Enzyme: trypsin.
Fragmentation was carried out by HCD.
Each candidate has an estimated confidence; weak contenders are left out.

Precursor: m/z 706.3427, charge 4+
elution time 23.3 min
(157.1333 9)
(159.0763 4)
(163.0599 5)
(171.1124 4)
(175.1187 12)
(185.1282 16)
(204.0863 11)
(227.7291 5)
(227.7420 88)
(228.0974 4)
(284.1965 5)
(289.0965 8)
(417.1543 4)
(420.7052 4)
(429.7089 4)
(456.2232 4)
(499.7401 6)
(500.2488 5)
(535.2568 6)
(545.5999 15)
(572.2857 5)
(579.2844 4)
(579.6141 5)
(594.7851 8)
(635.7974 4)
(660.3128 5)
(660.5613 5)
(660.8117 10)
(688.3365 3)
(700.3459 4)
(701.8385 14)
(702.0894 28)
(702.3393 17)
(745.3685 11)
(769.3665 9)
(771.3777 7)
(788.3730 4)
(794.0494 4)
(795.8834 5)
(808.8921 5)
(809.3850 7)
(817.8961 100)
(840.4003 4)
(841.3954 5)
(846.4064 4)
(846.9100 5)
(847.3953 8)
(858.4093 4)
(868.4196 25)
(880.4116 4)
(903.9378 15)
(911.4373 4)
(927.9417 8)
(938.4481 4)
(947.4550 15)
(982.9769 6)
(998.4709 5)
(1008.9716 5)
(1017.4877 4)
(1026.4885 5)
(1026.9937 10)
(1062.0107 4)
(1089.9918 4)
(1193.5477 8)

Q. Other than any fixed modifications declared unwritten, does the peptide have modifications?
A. Yes, list carbamidomethylation on C4.

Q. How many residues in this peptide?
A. It contains 27 residues.

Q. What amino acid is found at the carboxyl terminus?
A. Arginine [R].

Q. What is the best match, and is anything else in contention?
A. LAVC[+57.0215]QQASASATPTSRPYSTGSTSTHR (secure)

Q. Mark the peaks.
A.
  175.1187 y(1)
  688.3365 y(6)
  846.4064 y(8)
  1193.5477 y(11)
  769.3665 y(14) 2+
  817.8961 y(15) 2+
  545.5999 y(15) 3+
  868.4196 y(16) 2+
  579.2844 y(16) 3+
  903.9378 y(17) 2+
  947.4550 y(18) 2+
  982.9769 y(19) 2+
  1026.4885 y(20) 2+
  1062.0107 y(21) 2+
  660.3128 y(25) 4+
  185.1282 b(2)
  284.1965 b(3)
  572.2857 b(5)
  700.3459 b(6)
  771.3777 b(7)
  858.4093 b(8)
  808.8921 y(15)-H2O 2+
  809.3850 y(15)-NH3 2+
  938.4481 y(18)-H2O 2+
  1017.4877 y(20)-H2O 2+
  840.4003 b(8)-H2O
  911.4373 b(9)-H2O
  998.4709 b(10)-H2O
  157.1333 a(2)
  701.8385 parent-H2O 4+
  702.0894 parent-NH3 4+
  159.0763 int AS
  171.1124 int AV
  289.0965 int C[+57.0215]Q
  417.1543 int C[+57.0215]QQ
  579.6141 y(16) 3+ M+1
  660.5613 y(25) 4+ M+1
  660.8117 y(25) 4+ M+2
  702.3393 parent-NH3 4+ M+1
  1026.9937 y(20) 2+ M+1